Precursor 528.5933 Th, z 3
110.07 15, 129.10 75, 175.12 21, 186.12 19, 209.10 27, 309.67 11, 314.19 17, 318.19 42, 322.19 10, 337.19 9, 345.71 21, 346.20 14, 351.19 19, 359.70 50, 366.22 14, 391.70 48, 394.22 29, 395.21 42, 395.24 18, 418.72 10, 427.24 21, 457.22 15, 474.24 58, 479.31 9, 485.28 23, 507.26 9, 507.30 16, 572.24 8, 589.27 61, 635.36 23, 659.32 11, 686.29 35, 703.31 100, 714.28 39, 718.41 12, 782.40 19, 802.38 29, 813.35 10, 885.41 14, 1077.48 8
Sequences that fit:
1. GKAHIQM(+15.99)VNDNGQR (99%)
Chemical formula: C63H106N24O22S
Calculated monoisotopic mass: 1582.7634 Da
Precursor mass error: -3.4 ppm
Bonds covered: 9 of 13
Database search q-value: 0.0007
Observed mass: 1582.758 Da
Residues the ladder does not order: G1-K2, A3-H4, N11-Q13
Ion assignments:
Imm-H: 110.07
y1: 175.12
b2: 186.12
internal AH: 209.10
b6-NH3++: 309.67
b6++: 318.19
internal AHI: 322.19
a4: 366.22
b7++: 391.70
b4: 394.22
y4-NH3: 457.22
y4: 474.24
a5: 479.31
p-CH4SO+++: 507.26
b5: 507.30
y5-NH3: 572.24
y5: 589.27
b6: 635.36
y6-NH3: 686.29
y6: 703.31
b7: 782.40
y7: 802.38
y8-CH4SO: 885.41
y9: 1077.48

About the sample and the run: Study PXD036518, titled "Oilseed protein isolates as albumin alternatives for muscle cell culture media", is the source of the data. Conditions of this sample: organism: Brassica napus; material: rapeseed protein isolate; extract: alkaline extraction, acid precipitation, soluble at pH 7.2, ultrafiltration 3 kDa. Protease: trypsin. MS/MS on Orbitrap Exploris 480, fragmentation by HCD.